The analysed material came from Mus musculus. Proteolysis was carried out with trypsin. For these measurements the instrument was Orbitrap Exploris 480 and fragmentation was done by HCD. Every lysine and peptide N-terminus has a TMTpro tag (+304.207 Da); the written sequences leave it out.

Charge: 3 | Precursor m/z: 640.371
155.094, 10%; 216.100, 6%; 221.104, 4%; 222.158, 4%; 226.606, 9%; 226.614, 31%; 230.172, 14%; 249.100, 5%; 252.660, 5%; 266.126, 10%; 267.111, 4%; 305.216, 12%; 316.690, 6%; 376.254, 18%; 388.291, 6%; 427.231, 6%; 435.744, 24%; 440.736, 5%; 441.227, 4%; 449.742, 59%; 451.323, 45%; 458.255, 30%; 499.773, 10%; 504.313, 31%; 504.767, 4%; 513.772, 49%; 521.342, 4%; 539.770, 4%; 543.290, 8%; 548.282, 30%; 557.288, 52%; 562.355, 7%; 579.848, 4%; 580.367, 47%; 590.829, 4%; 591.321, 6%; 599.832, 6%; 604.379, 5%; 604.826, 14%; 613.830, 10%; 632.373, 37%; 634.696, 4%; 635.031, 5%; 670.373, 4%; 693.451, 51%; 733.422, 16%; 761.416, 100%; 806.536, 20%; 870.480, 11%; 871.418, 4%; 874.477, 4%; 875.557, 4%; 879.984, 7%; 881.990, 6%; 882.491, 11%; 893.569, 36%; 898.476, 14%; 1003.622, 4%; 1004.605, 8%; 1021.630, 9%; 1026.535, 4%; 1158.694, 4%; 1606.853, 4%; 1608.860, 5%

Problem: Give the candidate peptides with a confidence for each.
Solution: AQQEHQSLLEK
Confidence: 99%

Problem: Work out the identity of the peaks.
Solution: {"b4": 761.416, "b5²⁺": 449.742, "b7²⁺": 557.288, "y3": 693.451, "b6²⁺": 513.772, "y2": 580.367, "y1": 451.323, "b3": 632.373, "y5": 893.569, "b2": 504.313, "b7-H2O²⁺": 548.282, "y4": 806.536, "b1": 376.254, "a4": 733.422, "b8-H2O²⁺": 604.826, "b5": 898.476, "tag ion": 305.216, "a5": 870.480, "b8²⁺": 613.830, "int. HQ": 266.126, "y6": 1021.630, "y6-NH3": 1004.605, "y2-H2O": 562.355, "int. QS": 216.100, "a3": 604.379, "parent-NH3³⁺+i": 635.031, "int. EH-H2O": 249.100, "b5-H2O²⁺": 440.736, "b6-H2O²⁺": 504.767, "b6": 1026.535, "int. EH": 267.111, "y6-H2O": 1003.622, "y7": 1158.694, "b5-NH3²⁺": 441.227, "y5-H2O": 875.557, "parent-NH3³⁺": 634.696, "b9²⁺": 670.373, "y7²⁺": 579.848}

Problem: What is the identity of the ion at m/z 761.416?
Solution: m/z 761.416 is due to b4, that is, the first 4 residues (AQQE), charge 1+.